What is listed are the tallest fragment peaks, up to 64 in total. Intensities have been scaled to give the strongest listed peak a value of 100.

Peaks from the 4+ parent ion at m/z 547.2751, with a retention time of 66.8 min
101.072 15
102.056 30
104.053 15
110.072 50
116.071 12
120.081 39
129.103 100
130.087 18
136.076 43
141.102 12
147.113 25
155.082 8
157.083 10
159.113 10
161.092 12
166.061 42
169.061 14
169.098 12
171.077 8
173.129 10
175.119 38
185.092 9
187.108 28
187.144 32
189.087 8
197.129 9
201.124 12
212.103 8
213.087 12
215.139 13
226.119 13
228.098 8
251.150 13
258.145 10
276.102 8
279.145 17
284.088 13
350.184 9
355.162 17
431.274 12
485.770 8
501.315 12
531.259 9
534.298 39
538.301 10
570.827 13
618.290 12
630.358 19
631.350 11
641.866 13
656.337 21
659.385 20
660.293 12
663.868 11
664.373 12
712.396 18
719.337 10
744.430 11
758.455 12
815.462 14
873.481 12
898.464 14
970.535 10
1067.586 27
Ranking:
1. EGDVTSGMVKDPPDVLDRQK: 90%
Mods: none
Chemical formula: C91H152N26O34S
Calculated monoisotopic mass: 2185.0685 Da
Mass error: +1.3 ppm
Intensity explained: 35%
Precursor neutral mass: 2185.071 Da
Residues the ladder does not order: E1-D11, L16-D17, R18-Q19
Peak labels: 101.072 imm Q, 102.056 a1, 104.053 imm M, 129.103 y1-H2O, 130.087 y1-NH3, 147.113 y1, 169.061 b2-H2O, 258.145 y2-NH3, 276.102 internal SGM, 284.088 b3-H2O, 431.274 y3, 485.770 y8 2+, 534.298 y9 2+, 659.385 y5, 758.455 y6, 873.481 y7, 970.535 y8, 1067.586 y9

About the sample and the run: Material from Homo sapiens was analysed. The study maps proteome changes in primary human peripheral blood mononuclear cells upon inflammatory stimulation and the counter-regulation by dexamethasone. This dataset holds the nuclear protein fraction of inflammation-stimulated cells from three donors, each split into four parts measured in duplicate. Sample details: material: peripheral blood mononuclear cells; treatment: inflammatory stimulation; extract: nuclear proteins; method: Q Exactive LC-MS/MS. The peptides come from proteins digested with trypsin. MS2 fragmentation method: HCD.